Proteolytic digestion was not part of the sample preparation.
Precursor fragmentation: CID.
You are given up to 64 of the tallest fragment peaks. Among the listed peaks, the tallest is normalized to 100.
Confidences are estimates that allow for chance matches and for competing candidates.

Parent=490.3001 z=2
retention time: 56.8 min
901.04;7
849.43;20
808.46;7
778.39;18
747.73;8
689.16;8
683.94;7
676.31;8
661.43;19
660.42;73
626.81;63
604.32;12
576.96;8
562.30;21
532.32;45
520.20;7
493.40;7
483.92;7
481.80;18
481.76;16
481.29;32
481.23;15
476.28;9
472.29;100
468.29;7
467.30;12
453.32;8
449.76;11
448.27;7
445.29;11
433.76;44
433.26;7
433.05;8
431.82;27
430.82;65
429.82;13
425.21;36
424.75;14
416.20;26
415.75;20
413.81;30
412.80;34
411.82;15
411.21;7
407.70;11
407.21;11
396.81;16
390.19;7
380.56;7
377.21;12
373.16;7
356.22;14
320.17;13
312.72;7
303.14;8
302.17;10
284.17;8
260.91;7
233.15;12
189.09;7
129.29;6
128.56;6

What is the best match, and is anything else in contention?
YRIVKSTL
ID confidence: 0.99

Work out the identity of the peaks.
233.15 -> y2 | 302.17 -> y3-H2O | 303.14 -> b2-NH3 | 320.17 -> b2 | 415.75 -> b7-H2O++ | 424.75 -> b7++ | 433.26 -> b3 | 448.27 -> y4 | 481.29 -> precursor-H2O++ | 532.32 -> b4 | 660.42 -> b5

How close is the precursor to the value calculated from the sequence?
m/z (calc) = 490.3004; error = -0.6 ppm.

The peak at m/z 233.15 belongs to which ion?
It is y2 at m/z 233.15: the last 2 residues (TL), charge 1+.

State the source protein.
Phosphorylase b kinase regulatory subunit beta (PHKB, Q93100), residues 53 to 60.

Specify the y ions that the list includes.
y2 and y4.